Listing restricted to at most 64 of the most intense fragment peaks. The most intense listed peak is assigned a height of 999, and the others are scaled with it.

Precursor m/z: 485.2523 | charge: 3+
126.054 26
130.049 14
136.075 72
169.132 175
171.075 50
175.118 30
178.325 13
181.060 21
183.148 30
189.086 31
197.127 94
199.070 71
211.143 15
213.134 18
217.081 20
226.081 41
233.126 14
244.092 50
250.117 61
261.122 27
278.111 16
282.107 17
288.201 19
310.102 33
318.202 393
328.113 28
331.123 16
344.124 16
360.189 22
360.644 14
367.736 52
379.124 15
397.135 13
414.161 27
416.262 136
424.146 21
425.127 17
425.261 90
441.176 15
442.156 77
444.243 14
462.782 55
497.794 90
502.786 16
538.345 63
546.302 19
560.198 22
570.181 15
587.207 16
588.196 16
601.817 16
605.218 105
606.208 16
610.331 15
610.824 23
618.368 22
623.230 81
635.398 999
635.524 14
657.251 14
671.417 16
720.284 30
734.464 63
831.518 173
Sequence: ESENYPVPLHIR
Chance of being right: 99%
Also possible: none found
PTMs: none
Molecular formula: C65H100N18O20
Mass error: -0.7 ppm
Matched intensity: 86%
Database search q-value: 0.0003
Order not shown by the fragments: E1-S2, E3-N4
Marked peaks: 136.075 imm Y | 169.132 int(PV-CO) | 175.118 y1 | 183.148 int(PL-CO) | 189.086 a2 | 197.127 int(PV) | 199.070 b2-H2O | 211.143 int(PL) | 213.134 y3++ | 217.081 b2 | 226.081 int(EN-H2O) | 233.126 int(YP-CO) | 244.092 int(EN) | 250.117 int(NY-CO) | 261.122 int(YP) | 278.111 int(NY) | 288.201 y2 | 318.202 y5++ | 328.113 b3-H2O | 331.123 int(SEN) | 360.189 int(YPV) | 367.736 y6++ | 416.262 y7++ | 425.261 y3 | 442.156 b4-H2O | 497.794 y8++ | 538.345 y4 | 546.302 y9-NH3++ | 605.218 b5-H2O | 606.208 b5-NH3 | 610.331 y10-H2O++ | 610.824 y10-NH3++ | 618.368 y5-NH3 | 623.230 b5 | 635.398 y5 | 720.284 b6 | 734.464 y6 | 831.518 y7

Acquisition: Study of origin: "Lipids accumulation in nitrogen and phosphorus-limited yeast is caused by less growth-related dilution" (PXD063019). The study's record names Yarrowia lipolytica and Rhodotorula toruloides. Conditions of this sample: strain: IFO0880; material: cells; method: label-free data-dependent acquisition, Orbitrap Fusion Lumos. The digest was prepared with trypsin. Fragmentation was done with HCD.